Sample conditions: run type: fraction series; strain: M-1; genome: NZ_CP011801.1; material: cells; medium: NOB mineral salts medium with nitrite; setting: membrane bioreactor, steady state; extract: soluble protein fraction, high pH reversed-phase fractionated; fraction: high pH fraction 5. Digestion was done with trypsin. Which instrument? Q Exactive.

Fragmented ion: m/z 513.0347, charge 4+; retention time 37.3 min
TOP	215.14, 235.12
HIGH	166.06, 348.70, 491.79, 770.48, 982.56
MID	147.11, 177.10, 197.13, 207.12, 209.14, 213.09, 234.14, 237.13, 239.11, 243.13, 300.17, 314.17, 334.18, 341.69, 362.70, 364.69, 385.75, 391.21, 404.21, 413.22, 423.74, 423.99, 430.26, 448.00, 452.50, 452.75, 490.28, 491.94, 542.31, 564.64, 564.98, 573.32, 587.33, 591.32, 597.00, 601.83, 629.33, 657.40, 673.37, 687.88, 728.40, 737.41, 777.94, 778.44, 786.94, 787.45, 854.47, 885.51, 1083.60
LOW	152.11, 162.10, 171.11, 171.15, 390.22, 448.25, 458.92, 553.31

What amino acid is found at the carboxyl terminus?
That is lysine (K).

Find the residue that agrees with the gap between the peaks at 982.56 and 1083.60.
Difference 101.04, in line with threonine (T) (residue mass 101.05).

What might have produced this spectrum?
1. LEPHVVGPHTPDLARPVSK	99%

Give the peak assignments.
147.11 (y1); 197.13 (int(PV)); 207.12 (y4-NH3 2+); 209.14 (int(HV-CO)); 213.09 (int(PD)); 215.14 (a2); 234.14 (y2); 235.12 (int(PH)); 237.13 (int(HV)); 239.11 (int(HT)); 243.13 (b2); 334.18 (int(PHV)); 385.75 (y7 2+); 391.21 (int(VGPH)); 430.26 (y4); 452.50 (y17 4+); 452.75 (y17 4+ M+1); 458.92 (y13 3+); 490.28 (int(PHVVG)); 491.79 (y9 2+); 491.94 (y14 3+); 542.31 (y10 2+); 553.31 (int(PDLAR)); 587.33 (int(PHVVGP)); 601.83 (y11-H2O 2+); 657.40 (y6); 687.88 (y13 2+); 728.40 (y14-H2O 2+); 737.41 (y14 2+); 770.48 (y7); 777.94 (y15-H2O 2+); 778.44 (y15-NH3 2+); 786.94 (y15 2+); 787.45 (y15 2+ M+1); 885.51 (y8); 982.56 (y9); 1083.60 (y10)